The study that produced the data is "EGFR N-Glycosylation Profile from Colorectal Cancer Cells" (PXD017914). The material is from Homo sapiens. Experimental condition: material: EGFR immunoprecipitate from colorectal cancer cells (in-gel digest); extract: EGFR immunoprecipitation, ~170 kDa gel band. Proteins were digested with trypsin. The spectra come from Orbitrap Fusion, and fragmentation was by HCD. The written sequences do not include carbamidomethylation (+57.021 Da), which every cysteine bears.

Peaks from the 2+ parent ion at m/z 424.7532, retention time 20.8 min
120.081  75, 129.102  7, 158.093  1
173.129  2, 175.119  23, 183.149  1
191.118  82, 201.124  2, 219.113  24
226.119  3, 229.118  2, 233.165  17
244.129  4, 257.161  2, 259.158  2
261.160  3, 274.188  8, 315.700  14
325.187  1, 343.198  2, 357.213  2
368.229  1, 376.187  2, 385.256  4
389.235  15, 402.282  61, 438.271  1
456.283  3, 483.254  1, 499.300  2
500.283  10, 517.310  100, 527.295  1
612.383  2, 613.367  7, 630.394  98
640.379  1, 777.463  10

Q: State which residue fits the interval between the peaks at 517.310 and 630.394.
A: Subtraction gives 113.084, which matches the residue mass of leucine or isoleucine (L/I) (113.084).

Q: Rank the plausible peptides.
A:
#1 AFIDKVR, probability 99%

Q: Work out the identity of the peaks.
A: y1 = 175.119, y2 = 274.188, y3 = 402.282, y4 = 517.310, y4^2 = 259.158, y5 = 630.394, y5^2 = 315.700, y6 = 777.463, y6^2 = 389.235, b2 = 219.113, y1-NH3 = 158.093, y2-NH3 = 257.161, y3-NH3 = 385.256, y4-H2O = 499.300, y4-NH3 = 500.283, y5-H2O = 612.383, y5-NH3 = 613.367, a2 = 191.118, ID-CO internal = 201.124, ID internal = 229.118, FI-CO internal = 233.165, DK internal = 244.129, FI internal = 261.160, DKV internal = 343.198, IDK internal = 357.213, FID internal = 376.187, IDKV internal = 456.283, immonium F = 120.081

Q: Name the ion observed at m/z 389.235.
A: m/z 389.235 is labelled y6^2, which refers to the last 6 residues (FIDKVR), charge 2+.

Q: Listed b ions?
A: b2.